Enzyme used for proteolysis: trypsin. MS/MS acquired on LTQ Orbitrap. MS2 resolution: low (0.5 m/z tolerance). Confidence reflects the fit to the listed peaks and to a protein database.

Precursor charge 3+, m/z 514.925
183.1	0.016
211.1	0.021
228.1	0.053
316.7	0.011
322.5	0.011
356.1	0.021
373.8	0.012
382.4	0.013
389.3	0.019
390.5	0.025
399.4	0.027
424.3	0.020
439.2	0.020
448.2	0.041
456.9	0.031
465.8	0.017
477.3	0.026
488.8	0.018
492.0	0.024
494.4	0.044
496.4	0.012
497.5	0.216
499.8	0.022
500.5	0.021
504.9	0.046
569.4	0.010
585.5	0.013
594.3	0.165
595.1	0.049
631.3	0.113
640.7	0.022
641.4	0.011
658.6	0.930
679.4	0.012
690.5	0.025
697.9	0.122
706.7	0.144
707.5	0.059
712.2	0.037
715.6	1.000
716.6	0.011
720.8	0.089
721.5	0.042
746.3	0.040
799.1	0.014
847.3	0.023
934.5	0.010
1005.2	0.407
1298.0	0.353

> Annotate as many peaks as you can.
y6 = 631.3; y7 = 746.3; y8 = 847.3; y8 2+ = 424.3; y11 2+ = 594.3; y12 2+ = 658.6; y13 2+ = 715.6; y13 3+ = 477.3; b2 = 228.1; b3 = 356.1; b7 2+ = 399.4; b8 2+ = 456.9; b2-NH3 = 211.1; b4-H2O = 494.4; b9-H2O 2+ = 504.9; y13-H2O 2+ or y13-NH3 2+ = 706.7

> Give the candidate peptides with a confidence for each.
INQRPSTDNQNGAK - firm

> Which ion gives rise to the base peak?
Peak at m/z 715.6, assigned y13 2+: the last 13 residues (NQRPSTDNQNGAK), charge 2+.

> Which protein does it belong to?
Uncharacterized protein (NPIL_96511, A0A8X6PXK8), residues 52 to 65.

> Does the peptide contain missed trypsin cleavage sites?
It has none.

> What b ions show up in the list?
b2, b3, b7 and b8.